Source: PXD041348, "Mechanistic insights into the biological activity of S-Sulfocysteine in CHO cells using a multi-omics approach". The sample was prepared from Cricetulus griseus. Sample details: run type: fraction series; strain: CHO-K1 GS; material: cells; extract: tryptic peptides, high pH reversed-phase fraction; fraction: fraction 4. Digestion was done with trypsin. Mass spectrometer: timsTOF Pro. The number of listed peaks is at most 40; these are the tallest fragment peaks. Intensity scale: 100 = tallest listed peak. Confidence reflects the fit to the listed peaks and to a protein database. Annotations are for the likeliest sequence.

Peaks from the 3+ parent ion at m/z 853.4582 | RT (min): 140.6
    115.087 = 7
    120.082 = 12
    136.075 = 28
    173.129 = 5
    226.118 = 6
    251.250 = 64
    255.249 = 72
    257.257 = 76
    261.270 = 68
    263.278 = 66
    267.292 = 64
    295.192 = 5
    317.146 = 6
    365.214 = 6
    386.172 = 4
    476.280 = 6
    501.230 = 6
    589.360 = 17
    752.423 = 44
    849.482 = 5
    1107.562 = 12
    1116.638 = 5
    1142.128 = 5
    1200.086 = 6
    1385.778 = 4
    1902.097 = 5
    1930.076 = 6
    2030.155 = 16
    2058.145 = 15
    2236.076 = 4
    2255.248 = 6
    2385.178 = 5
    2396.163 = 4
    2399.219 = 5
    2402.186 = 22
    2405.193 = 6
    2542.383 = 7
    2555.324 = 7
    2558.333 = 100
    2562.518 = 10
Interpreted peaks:
y(4)+	501.230
y(9)+	1107.562
b(2)+	476.280
b(3)+	589.360
b(4)+	752.423
b(5)+	849.482
b(15)+	1930.076
b(16)+	2058.145
b(18)++	1142.128
y(3)-H2O+	386.172
b(8)-H2O+	1116.638
a(15)+	1902.097
a(16)+	2030.155
immonium F	120.082
immonium Y	136.075
Rank 1: (tmtpro)-NGIYPLTAFGLPRPQQPQQE
Confidence in the match: 0.90
Modified residues: a TMTpro tag on the N-terminus; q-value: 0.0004; Protein's organism: Cricetulus griseus; Observed mass: 2557.353 Da; Termini: one end was not made by the enzyme; Order not shown by the fragments: N1-G2, L6-L11, P12-Q15, P17-Q18, Q19-E20